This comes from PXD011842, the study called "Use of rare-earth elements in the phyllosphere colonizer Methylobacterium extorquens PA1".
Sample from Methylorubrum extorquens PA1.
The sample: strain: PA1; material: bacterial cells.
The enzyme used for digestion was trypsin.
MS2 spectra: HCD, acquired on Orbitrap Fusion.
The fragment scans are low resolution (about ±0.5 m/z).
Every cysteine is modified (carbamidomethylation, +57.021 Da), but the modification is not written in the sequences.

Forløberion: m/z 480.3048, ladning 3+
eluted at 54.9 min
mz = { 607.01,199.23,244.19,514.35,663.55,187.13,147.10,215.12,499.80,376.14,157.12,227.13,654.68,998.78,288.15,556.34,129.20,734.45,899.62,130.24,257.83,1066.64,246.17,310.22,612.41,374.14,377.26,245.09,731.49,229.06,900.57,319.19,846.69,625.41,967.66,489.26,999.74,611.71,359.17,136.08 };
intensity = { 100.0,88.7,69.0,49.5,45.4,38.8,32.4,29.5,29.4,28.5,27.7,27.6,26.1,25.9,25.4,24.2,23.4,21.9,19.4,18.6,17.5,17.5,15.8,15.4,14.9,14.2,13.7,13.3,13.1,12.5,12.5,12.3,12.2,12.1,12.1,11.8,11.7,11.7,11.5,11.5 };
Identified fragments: 147.10 -> y1; 246.17 -> y2; 359.17 -> y3; 899.62 -> y8; 499.80 -> y9 2+; 556.34 -> y10 2+; 607.01 -> y11 2+; 663.55 -> y12 2+; 227.13 -> b2; 229.06 -> y2-NH3; 310.22 -> b3-H2O; 199.23 -> a2; 900.57 -> y8 iso1
Assignment: ILTLVGTRPELVK (prob. 99%)
Calculated monoisotopic mass: 1437.8919 Da; Precursor error: +0.5 ppm; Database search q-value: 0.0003; Protein's organism: Methylorubrum extorquens; Neutral mass: 1437.893 Da; Stretches of unproven order: G6-E10